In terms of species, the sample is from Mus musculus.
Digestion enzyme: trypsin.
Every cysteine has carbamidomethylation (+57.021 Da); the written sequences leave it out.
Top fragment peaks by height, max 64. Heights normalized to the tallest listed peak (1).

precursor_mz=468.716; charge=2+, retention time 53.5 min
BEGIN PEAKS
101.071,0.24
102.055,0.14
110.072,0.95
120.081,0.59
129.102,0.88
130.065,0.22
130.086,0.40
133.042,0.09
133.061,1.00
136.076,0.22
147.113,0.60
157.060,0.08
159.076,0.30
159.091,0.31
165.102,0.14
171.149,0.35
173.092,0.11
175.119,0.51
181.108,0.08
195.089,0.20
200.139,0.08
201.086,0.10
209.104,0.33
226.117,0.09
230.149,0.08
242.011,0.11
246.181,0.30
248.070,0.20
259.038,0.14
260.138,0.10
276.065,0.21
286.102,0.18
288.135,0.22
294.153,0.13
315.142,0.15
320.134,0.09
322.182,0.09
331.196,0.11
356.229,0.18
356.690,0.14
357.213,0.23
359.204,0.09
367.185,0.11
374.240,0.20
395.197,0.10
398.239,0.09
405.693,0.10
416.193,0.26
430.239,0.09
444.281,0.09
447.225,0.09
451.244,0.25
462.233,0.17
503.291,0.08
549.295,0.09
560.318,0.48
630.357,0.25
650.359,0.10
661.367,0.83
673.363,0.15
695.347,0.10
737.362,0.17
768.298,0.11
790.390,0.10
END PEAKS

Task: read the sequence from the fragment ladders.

Precursor m/z = 468.716, charge = 2+, neutral mass = 935.417 Da.

y series | from C-terminus | start H2O + H+ (19.018):
y1 147.113: +128.095 = K
y2 246.181: +99.068 = V
y3 374.240: +128.059 = Q
y4 560.318: +186.078 = W
y5 661.367: +101.049 = T
From: last y ion; to: whole peptide (MH+); difference: 275.06 = possibly C(+57.02) + D

What the steps support is <275.06>TWQVK; they leave the rest open.

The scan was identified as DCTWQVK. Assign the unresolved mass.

- DC[+57.0215]: calculated 275.058, observed 275.06
Calculated mass 935.417 Da; observed 935.417 Da.

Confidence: 0.99
Fragment matches: imm. Q at 101.071 | y1-H2O at 129.102 | y1-NH3 at 130.086 | imm. C(cam) at 133.042 | y1 at 147.113 | imm. W at 159.091 | y2 at 246.181 | a2 at 248.070 | b2 at 276.065 | y5-H2O(2+) at 322.182 | y3-H2O at 356.229 | y3-NH3 at 357.213 | y3 at 374.240 | internal TWQ at 416.193 | y4 at 560.318 | y5 at 661.367